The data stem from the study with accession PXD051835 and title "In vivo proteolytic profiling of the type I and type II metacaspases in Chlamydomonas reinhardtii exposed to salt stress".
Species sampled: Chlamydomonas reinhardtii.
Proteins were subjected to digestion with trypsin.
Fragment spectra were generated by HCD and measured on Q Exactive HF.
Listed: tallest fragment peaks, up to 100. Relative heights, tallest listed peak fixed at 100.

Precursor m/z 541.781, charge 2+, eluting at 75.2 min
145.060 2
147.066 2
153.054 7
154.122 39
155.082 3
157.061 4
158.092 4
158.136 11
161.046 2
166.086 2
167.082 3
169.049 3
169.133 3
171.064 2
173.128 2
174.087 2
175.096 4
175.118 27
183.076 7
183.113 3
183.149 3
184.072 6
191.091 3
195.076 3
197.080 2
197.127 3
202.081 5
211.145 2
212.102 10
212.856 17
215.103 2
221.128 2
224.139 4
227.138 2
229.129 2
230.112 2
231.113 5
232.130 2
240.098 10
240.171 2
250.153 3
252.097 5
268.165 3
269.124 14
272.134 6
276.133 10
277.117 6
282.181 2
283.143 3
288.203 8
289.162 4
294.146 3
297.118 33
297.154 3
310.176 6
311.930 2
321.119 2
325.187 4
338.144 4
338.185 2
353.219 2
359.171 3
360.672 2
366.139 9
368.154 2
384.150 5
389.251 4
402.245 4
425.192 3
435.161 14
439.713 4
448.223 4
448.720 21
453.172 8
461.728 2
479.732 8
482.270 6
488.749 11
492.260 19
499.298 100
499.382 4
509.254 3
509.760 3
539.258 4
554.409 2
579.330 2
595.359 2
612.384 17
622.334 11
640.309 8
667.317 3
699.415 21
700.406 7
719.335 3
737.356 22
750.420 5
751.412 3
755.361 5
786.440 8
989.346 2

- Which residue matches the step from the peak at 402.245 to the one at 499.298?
  For a gap of 97.053, the match is proline (P), with residue mass 97.053.

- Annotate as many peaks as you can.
  145.06 internal-GS, 155.08 a2, 158.09 y1-NH3, 175.12 y1, 183.08 b2, 183.15 internal-LP-CO, 184.07 internal-GGS-H2O, 202.08 internal-GGS, 211.15 internal-LP, 212.10 a3, 240.10 b3, 269.12 a4, 272.13 y2-NH3, 289.16 y2, 297.12 b4, 325.19 internal-PIN, 366.14 b5-H2O, 384.15 b5, 402.25 y3, 453.17 b6-H2O, 482.27 y4-NH3, 499.30 y4, 595.36 y5-NH3, 612.38 y5, 699.42 y6, 786.44 y7

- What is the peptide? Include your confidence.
  (pyro)-QAGGSSLPINR - 99%